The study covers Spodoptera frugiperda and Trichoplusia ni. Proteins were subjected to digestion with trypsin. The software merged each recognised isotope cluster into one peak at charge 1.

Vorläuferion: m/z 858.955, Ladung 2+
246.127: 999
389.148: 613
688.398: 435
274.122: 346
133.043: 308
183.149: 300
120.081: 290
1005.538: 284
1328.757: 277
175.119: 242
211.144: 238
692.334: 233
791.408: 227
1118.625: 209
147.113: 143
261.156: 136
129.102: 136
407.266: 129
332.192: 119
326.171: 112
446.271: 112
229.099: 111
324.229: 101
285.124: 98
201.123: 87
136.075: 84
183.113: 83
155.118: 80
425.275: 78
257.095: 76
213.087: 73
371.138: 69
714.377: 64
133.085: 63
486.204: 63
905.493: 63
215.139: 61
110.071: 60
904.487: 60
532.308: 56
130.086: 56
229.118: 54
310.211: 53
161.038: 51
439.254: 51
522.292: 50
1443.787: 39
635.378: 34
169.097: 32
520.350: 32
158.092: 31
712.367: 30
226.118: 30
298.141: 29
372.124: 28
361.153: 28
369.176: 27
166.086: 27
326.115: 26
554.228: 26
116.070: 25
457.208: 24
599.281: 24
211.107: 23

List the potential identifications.
C(cam)LDPILTIVC(cam)SLANK, 99%

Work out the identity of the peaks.
a(2) = 246.127 | b(3) = 389.148 | b(2) = 274.122 | a(1) = 133.043 | int PI-CO = 183.149 | y(9) = 1005.538 | y(12) = 1328.757 | int PI = 211.144 | y(6) = 692.334 | y(7) = 791.408 | y(10) = 1118.625 | y(1) = 147.113 | y(2) = 261.156 | y(1)-H2O = 129.102 | y(3) = 332.192 | int LDP = 326.171 | int PIL = 324.229 | int SL = 201.123 | int SL-H2O = 183.113 | int PILT = 425.275 | int DP = 213.087 | b(3)-H2O = 371.138 | b(4) = 486.204 | y(8) isotope = 905.493 | int LT = 215.139 | y(8) = 904.487 | y(5) = 532.308 | y(1)-NH3 = 130.086 | int LD = 229.118 | int LDPI = 439.254 | y(13) = 1443.787 | b(6) = 712.367 | a(3) = 361.153 | b(5) = 599.281